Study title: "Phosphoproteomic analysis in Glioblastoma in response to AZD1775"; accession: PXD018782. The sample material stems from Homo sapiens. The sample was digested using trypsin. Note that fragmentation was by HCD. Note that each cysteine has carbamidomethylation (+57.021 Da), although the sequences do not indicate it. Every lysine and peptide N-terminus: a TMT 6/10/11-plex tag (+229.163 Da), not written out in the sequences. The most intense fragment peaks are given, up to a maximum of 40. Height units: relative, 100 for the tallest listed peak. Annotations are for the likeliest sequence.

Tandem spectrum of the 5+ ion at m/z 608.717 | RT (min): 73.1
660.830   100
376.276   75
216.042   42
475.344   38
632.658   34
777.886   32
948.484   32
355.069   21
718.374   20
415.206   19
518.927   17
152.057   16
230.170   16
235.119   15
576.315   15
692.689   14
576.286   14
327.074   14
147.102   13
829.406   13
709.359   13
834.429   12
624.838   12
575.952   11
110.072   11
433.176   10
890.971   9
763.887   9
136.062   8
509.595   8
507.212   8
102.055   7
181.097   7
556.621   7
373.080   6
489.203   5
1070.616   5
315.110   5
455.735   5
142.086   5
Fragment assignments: b(9)^2 660.830 | y(1) 376.276 | immonium Y(ph) 216.042 | y(2) 475.344 | b(14)^3 632.658 | b(11)^2 777.886 | b(14)^2 948.484 | internal EY[Phospho]-H2O 355.069 | y(3) 718.374 | y(4)-H2O^2 415.206 | b(11)^3 518.927 | whole tag 230.170 | internal PH 235.119 | internal PHLLD 576.315 | y(4)-H2O 829.406 | b(10)^2 709.359 | b(12)^2 834.429 | immonium H 110.072 | b(13)^2 890.971 | immonium E 102.055 | b(12)^3 556.621 | internal EY[Phospho] 373.080
Match: HGETFTFRDPHLLDPTVEY[Phospho]VK
Posterior probability: 0.90
Other candidates: none close
Modifications: phosphorylation on Y19; Theoretical neutral mass: 3038.5309 Da; Cleavages seen: 9 of 20; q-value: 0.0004; From protein: Breast cancer anti-estrogen resistance protein 3 (BCAR3, O75815); Residues: 99-119; Residues whose order the peaks leave open: H1-D9, P15-E18